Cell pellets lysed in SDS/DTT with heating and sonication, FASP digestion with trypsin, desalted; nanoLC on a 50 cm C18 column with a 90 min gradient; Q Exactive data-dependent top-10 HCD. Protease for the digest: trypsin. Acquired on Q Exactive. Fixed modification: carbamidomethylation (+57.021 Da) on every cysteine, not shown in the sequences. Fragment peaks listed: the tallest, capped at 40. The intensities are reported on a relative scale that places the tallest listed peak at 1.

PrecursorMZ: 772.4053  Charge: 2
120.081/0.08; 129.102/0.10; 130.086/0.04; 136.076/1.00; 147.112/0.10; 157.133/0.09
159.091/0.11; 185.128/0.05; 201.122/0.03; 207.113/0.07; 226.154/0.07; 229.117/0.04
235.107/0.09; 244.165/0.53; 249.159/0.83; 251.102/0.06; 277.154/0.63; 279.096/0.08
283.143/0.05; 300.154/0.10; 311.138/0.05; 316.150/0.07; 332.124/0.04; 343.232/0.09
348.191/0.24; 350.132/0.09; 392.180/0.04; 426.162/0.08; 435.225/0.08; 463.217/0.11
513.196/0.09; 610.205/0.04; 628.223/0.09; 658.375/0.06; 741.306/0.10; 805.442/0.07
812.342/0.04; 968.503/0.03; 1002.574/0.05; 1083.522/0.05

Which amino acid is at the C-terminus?
That is lysine (K).

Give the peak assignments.
- 147.112: y1
- 244.165: y2
- 343.232: y3
- 658.375: y6
- 805.442: y7
- 968.503: y8
- 277.154: b2
- 348.191: b3
- 129.102: y1-H2O
- 130.086: y1-NH3
- 226.154: y2-H2O
- 249.159: a2
- 157.133: int AL-CO
- 185.128: int AL
- 201.122: int LD-CO
- 207.113: int YA-CO
- 229.117: int LD
- 235.107: int YA
- 251.102: int DY-CO
- 279.096: int DY
- 283.143: int YF-CO
- 300.154: int ALD
- 311.138: int YF
- 316.150: int SDI
- 332.124: int FSD-H2O
- 350.132: int FSD
- 392.180: int LDY
- 426.162: int DYF
- 463.217: int YALD
- 513.196: int DYFS
- 120.081: imm F
- 136.076: imm Y

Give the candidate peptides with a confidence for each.
LYALDYFSDIVPK [almost certain, 99%]

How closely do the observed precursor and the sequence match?
The error is -0.6 ppm, given a calculated m/z of 772.4058.

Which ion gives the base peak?
The signal at m/z 136.076 corresponds to imm Y, namely the immonium ion of tyrosine.